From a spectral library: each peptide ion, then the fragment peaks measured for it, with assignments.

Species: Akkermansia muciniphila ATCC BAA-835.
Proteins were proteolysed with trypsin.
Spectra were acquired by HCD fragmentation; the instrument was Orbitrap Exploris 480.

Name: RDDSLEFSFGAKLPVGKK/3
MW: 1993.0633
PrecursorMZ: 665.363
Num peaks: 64
102.055 10 imm E
115.086 20
120.081 100 imm F
127.087 12
129.102 85 y1-H2O
130.086 17 y1-NH3
136.076 10
143.081 13
147.113 35 y1
155.081 19
186.123 24 internal GK
199.180 15
254.149 9 internal PVG
332.230 14 y3
372.225 13
382.246 18 internal PVGK
387.157 10 b3
429.246 12
449.298 14 y9++
464.248 21
466.709 12 b8-H2O++
474.193 9 b4
475.715 9 b8++
522.833 18 y10++
528.350 58 y5
566.356 13
587.278 28 b5
639.885 13 y12++
641.436 29 y6
659.358 19 p-H2O+++
659.691 29 p-NH3+++
710.857 8
711.397 11
716.321 89 b6
724.866 11 b13-H2O++
733.866 27 b13++
751.492 9
769.530 21 y7
771.402 13
782.392 7 b14++
820.938 7
830.440 9
831.923 9 b15++
832.431 12 b15++ isotope
840.575 11 y8
863.390 34 b7
871.468 18
884.981 7
885.495 7
897.591 47 y9
924.487 25 b17++
926.469 7
927.490 56
932.411 26 b8-H2O
933.429 15
933.989 7
950.422 46 b8
1044.657 20 y10
1069.494 8 a9
1097.486 14 b9
1131.684 13 y11
1154.512 13 b10
1225.546 26 b11
1261.712 8
Estimated confidence: near certain, 99%

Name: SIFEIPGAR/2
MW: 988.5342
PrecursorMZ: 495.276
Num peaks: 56
102.055 2 imm E
110.071 2
120.081 23 imm F
128.107 2
129.102 3
130.065 1
136.075 2
157.133 1
171.114 3
173.128 85 a2
175.119 6 y1
199.108 2
200.619 2 y4++
201.123 21 b2
201.147 1
226.118 2 internal PGA
249.124 10 internal FE-CO
257.161 2 y5++
277.118 32 internal FE
288.204 1
303.173 3
330.174 1
340.196 1
348.193 6 b3
354.141 2
382.220 1 y4-H2O
383.204 12 y4-NH3
390.203 4 internal IFE
395.215 2 y7++
400.230 74 y4
401.289 3
416.707 3
425.177 3
449.240 2 a4
459.226 2 b4-H2O
477.234 5 b4
481.231 1
513.314 39 y5
516.314 5
538.262 2
617.362 10
624.343 3 y6-H2O
634.309 2
642.357 35 y6
653.293 2
662.298 3
739.335 1
763.355 5
767.331 5
771.416 1 y7-H2O
772.398 1 y7-NH3
789.426 100 y7
791.346 7
860.401 1
864.393 2
892.394 4
Estimated confidence: near certain, 99%

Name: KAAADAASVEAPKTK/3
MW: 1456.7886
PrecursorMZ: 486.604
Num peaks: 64
101.071 8
102.055 15 imm E
110.071 27
115.086 7 internal AA-CO
129.102 100 y1-H2O
130.086 18 y1-NH3
143.082 7 internal AA
147.113 62 y1
159.113 13
175.119 18
226.155 35 internal PK
231.113 10
237.157 6 y4++
244.165 17
246.181 7
248.138 7
248.161 7 y2
258.107 7 internal AAD
260.197 13
261.200 14
286.150 6
312.171 8
328.191 12 y6-H2O++
334.673 11 b8-H2O++
340.202 11
355.161 6
358.207 13
386.731 8 y7++
400.180 6
407.232 6
407.733 6
430.247 7 y8++
451.241 7
457.241 14 b5
459.258 7
468.249 39
468.745 6
469.248 47
471.229 8
473.308 62 y4
477.252 6
477.756 57
478.246 78
479.749 26
488.318 12
528.277 42 b6
544.346 39 y5
545.321 13
583.357 28
597.303 8
599.314 34 b7
609.314 9
655.378 19 y6-H2O
668.336 41 b8-H2O
673.388 74 y6
676.354 14
686.346 45 b8
697.401 17
712.338 6
772.456 20 y7
785.416 13 b9
859.489 27 y8
914.463 7 b10
958.489 8
Estimated confidence: near certain, 99%